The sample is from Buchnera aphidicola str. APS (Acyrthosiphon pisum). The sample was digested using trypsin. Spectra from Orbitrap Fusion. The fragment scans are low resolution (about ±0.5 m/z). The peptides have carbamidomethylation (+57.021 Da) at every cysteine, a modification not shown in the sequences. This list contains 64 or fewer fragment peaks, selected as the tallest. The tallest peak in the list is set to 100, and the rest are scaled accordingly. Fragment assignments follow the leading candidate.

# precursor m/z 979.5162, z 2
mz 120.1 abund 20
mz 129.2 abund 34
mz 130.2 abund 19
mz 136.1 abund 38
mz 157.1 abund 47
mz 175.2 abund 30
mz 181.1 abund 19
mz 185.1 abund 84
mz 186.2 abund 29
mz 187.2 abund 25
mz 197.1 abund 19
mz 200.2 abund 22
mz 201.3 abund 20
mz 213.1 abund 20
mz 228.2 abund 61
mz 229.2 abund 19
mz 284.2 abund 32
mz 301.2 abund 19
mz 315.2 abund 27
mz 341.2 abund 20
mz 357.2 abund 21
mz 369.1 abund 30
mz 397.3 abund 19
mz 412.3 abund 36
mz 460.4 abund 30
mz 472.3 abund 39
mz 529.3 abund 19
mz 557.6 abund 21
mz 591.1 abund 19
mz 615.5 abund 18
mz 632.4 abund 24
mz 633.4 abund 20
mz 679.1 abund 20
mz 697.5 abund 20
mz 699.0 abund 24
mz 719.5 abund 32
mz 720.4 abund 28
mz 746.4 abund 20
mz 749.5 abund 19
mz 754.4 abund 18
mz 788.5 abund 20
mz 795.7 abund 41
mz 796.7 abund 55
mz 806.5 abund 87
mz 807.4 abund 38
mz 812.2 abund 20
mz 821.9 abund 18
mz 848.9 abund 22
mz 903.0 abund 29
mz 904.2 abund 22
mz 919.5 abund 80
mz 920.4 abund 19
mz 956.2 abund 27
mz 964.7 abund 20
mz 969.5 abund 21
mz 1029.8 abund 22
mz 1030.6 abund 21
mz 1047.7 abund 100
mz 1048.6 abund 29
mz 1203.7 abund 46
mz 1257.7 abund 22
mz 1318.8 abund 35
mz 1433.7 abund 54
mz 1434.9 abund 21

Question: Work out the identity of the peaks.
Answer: y1+ +R (175.2), y4+ +TLA (460.4), y6+ +GD (632.4), y7+ +S (719.5), y8+ +S (806.5), y9+ +I (919.5), y10+ +Q (1047.7), y12+ +GV (1203.7), y13+ +D (1318.8), y14+ +D (1433.7), b2+ +AI (185.1), b3+ +V (284.2), b4+ +Q (412.3), y2-H2O+ (228.2), y3-H2O+ (341.2), a2+ or y1-H2O+ (157.1), y8+ isotope (807.4), y9+ isotope (920.4), y10+ isotope (1048.6), y14+ isotope (1434.9)

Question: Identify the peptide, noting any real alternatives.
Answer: AIVQLDDGVQISSGDTLAR
Reliability: almost certain
Alternative assignments: nothing close

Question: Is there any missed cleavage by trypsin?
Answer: Zero missed sites.

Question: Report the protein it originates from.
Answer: DNA-directed RNA polymerase subunit beta' (rpoC, P57145), residues 1105 to 1123.